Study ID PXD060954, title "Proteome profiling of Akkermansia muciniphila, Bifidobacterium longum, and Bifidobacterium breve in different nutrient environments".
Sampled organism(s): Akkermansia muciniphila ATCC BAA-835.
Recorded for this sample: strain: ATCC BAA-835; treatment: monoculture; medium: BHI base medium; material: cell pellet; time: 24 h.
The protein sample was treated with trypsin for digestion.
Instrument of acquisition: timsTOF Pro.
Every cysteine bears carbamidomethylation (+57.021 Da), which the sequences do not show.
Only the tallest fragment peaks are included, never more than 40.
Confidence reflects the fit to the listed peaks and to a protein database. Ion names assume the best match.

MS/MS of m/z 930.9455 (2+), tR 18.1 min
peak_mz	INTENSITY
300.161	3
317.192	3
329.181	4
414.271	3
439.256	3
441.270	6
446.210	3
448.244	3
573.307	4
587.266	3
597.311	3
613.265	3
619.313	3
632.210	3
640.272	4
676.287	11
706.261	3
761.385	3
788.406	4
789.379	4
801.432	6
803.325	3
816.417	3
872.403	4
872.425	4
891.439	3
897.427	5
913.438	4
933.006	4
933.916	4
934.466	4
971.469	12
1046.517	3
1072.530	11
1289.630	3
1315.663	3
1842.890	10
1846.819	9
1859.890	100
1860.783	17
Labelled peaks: 971.469 is y9 | 1072.530 is y10 | 676.287 is b6 | 872.425 is b8-H2O | 789.379 is b7 | 761.385 is a7 | 446.210 is b4 | 300.161 is y3-NH3 | 317.192 is y3
Putative peptide: ACLTTELTPEEAVEAAR, probability 90%
Chemical formula: C77H129N21O30S
Precursor error: -9.2 ppm
Share of listed intensity explained: 19%
Bonds covered: 5 of 16
Protein match: Carbamoyl phosphate synthase small chain (carA, B2URJ0)
Location: 128-144
Protein's organism: Akkermansia muciniphila